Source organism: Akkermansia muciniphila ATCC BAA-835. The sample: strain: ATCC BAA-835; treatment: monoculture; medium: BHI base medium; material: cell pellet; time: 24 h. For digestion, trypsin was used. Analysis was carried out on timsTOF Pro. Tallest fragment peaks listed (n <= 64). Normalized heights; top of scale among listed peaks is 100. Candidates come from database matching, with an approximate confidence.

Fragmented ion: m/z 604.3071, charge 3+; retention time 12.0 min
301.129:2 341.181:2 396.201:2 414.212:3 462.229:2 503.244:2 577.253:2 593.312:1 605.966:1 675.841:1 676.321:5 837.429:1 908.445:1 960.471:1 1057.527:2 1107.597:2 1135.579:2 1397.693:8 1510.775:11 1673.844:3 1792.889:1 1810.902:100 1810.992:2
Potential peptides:
1. HYLPDKPGNIVDTEGR - high
PTMs: none
Precursor error: -0.8 ppm
Share of listed intensity explained: 96%
Backbone bonds with an ion: 10 of 15
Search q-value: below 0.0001
Species: Akkermansia muciniphila
Residues whose order the peaks leave open: P4-D5, N9-I10, T13-R16
Peak labels:
301.129,b2
341.181,int PDK
396.201,b3-H2O
414.212,b3
462.229,y4
503.244,b9-NH3²⁺
577.253,y5
593.312,y11²⁺
676.321,y6
837.429,y15²⁺
908.445,b8
960.471,y9
1057.527,y10
1107.597,a10
1135.579,b10
1397.693,y13
1510.775,y14
1673.844,y15
1810.902,precursor